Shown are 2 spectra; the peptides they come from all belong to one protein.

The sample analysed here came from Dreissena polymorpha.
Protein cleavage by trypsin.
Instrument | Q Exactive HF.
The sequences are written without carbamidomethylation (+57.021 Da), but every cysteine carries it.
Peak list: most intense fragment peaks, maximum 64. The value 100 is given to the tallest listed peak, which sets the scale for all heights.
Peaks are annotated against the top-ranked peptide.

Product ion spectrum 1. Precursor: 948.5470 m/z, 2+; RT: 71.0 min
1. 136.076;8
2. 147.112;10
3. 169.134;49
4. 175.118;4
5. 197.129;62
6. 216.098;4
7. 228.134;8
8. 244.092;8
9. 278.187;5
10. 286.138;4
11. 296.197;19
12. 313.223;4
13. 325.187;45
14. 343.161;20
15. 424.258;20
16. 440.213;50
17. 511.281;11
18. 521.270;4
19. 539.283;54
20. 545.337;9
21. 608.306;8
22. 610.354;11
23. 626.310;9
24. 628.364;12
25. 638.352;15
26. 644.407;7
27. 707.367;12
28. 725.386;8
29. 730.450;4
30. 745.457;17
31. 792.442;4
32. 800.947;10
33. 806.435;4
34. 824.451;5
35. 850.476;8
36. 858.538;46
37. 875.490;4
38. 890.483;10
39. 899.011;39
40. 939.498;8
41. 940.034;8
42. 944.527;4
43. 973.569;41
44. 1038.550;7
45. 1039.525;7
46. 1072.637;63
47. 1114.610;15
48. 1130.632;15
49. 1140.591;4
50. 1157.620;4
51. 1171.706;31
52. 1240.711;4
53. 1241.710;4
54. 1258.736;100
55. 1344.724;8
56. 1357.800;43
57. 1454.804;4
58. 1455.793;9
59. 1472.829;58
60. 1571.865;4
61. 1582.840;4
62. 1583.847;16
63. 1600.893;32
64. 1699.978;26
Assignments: 147.112 y1+, 545.337 y4+, 644.407 y5+, 745.457 y6+, 858.538 y7+, 973.569 y8+, 1072.637 y9+, 1171.706 y10+, 1258.736 y11+, 1357.800 y12+, 1472.829 y13+, 1600.893 y14+, 800.947 y14++, 1699.978 y15+, 850.476 y15++, 899.011 y16++, 197.129 b2+, 296.197 b3+, 424.258 b4+, 539.283 b5+, 638.352 b6+, 725.386 b7+, 824.451 b8+, 1038.550 b10+, 875.490 b16++, 1240.711 y11-H2O+, 1241.710 y11-NH3+, 1454.804 y13-H2O+, 1455.793 y13-NH3+, 1583.847 y14-NH3+, 792.442 y14-NH3++, 278.187 b3-H2O+, 521.270 b5-H2O+, 707.367 b7-H2O+, 806.435 b8-H2O+, 169.134 a2+, 610.354 a6+, 940.034 prec-NH3++, 216.098 internal QD-CO, 228.134 internal VQ, 244.092 internal QD, 325.187 internal PVQ, 343.161 internal VQD, 440.213 internal PVQD
Ranked matches:
1) VPVQDVSVVDLTVRLEK	0.99

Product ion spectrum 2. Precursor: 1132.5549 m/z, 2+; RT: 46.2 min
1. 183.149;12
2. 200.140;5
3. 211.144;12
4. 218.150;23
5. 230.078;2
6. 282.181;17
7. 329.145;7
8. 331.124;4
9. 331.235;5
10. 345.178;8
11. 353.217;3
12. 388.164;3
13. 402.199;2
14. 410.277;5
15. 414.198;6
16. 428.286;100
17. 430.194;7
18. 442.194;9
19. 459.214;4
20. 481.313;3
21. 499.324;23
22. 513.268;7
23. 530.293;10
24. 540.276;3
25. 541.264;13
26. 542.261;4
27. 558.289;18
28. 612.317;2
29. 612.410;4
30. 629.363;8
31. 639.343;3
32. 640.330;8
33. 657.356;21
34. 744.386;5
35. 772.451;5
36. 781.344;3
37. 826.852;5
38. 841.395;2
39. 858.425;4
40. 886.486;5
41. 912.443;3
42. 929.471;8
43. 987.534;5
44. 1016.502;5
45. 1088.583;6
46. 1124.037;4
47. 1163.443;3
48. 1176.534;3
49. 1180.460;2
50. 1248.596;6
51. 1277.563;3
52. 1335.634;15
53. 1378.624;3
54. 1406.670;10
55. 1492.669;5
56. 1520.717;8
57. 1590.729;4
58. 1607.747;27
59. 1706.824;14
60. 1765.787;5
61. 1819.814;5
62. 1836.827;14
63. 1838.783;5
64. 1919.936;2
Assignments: 218.150 y2+, 331.235 y3+, 428.286 y4+, 499.324 y5+, 612.410 y6+, 772.451 y7+, 886.486 y8+, 987.534 y9+, 1088.583 y10+, 1248.596 y11+, 1335.634 y12+, 1406.670 y13+, 1520.717 y14+, 1607.747 y15+, 1706.824 y16+, 1919.936 y18+, 345.178 b3+, 459.214 b4+, 558.289 b5+, 657.356 b6+, 744.386 b7+, 858.425 b8+, 929.471 b9+, 1016.502 b10+, 1176.534 b11+, 1277.563 b12+, 1378.624 b13+, 1492.669 b14+, 826.852 b15++, 1765.787 b16+, 1836.827 b17+, 200.140 y2-H2O+, 410.277 y4-H2O+, 1590.729 y15-NH3+, 442.194 b4-NH3+, 540.276 b5-H2O+, 541.264 b5-NH3+, 639.343 b6-H2O+, 640.330 b6-NH3+, 841.395 b8-NH3+, 912.443 b9-NH3+, 1819.814 b17-NH3+, 530.293 a5+, 629.363 a6+, 1124.037 prec-NH3++, 183.149 internal PL-CO, 211.144 internal PL, 230.078 internal DN, 282.181 internal LAP, 329.145 internal DNV, 331.124 internal TDN, 353.217 internal APLA, 388.164 internal NCL, 430.194 internal TDNV
Ranked matches:
1) KTDNVVSNASCTTNCLAPLAK	0.99

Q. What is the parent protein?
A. Glyceraldehyde-3-phosphate dehydrogenase (DPMN_123012, A0A9D4GTI0).

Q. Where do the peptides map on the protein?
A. KTDNVVSNASCTTNCLAPLAK (142-162), VPVQDVSVVDLTVRLEK (235-251).

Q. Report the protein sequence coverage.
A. 11% coverage, from 38 of 337 residues.